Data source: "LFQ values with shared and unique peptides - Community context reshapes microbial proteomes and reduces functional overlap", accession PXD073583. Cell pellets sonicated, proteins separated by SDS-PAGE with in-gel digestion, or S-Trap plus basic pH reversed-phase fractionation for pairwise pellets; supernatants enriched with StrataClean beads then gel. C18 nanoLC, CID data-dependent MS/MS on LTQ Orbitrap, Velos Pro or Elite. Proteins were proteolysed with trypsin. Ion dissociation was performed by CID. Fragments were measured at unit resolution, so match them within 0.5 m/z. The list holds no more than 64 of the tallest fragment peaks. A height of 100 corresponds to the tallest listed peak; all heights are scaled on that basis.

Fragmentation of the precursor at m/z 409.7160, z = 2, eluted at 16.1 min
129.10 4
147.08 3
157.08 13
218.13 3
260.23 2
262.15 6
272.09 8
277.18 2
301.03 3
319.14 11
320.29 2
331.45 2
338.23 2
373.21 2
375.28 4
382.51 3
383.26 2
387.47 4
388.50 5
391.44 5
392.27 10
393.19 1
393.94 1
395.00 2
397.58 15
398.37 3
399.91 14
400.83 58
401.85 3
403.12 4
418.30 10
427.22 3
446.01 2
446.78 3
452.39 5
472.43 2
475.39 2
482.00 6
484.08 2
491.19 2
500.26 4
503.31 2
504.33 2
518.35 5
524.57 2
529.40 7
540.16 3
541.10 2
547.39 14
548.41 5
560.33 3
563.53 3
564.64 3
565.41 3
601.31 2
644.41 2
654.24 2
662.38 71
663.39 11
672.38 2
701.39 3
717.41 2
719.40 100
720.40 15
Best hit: VGDEVTAK
Confidence: firm
Other possibilities: n/a
PTMs: none; Molecular formula: C34H59N9O14; Theoretical neutral mass: 817.4181 Da; Intensity explained: 68%; Measured neutral mass: 817.417 Da; Stretches of unproven order: none
Assigned peaks: 147.08 y1+; 157.08 b2+; 218.13 y2+; 272.09 b3+; 319.14 y3+; 383.26 b4-H2O+; 400.83 precursor-H2O++; 418.30 y4+; 500.26 b5+; 529.40 y5-H2O+; 547.39 y5+; 548.41 y5+ iso1; 601.31 b6+; 662.38 y6+; 663.39 y6+ iso1; 672.38 b7+; 701.39 y7-H2O+; 719.40 y7+; 720.40 y7+ iso1